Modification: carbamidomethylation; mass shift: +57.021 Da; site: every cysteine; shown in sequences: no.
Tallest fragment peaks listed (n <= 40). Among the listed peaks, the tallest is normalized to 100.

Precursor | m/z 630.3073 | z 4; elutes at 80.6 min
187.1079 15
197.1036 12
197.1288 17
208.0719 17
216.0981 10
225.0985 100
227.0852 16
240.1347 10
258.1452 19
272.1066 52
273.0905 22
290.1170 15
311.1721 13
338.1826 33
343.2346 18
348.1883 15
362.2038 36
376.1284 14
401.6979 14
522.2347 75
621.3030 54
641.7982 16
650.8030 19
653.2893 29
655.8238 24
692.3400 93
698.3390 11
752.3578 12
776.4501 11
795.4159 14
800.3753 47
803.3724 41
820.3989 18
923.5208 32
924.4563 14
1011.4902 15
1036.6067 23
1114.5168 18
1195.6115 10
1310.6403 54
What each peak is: 362.20 y3 | 522.23 y4 | 621.30 y5 | 692.34 y6 | 820.40 y7 | 650.80 b11^2 | 800.38 b14^2 | 258.15 y2-NH3 | 803.37 y7-NH3 | 401.70 y7-H2O^2 | 272.11 b2-NH3 | 641.80 b11-H2O^2 | 698.34 b12-H2O^2 | 197.13 internal PV | 216.10 internal SQ | 376.13 internal CSQ
Top candidate: CKPVN[Deamidated]TFVHESLADVQAVCSQK (prob. 45%)

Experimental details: The sample was obtained from Staphylococcus aureus. Sample details: strain: SA191REV (sequence type 239); material: cells; medium: LB. The sample was digested using trypsin. Instrument | Q Exactive HF.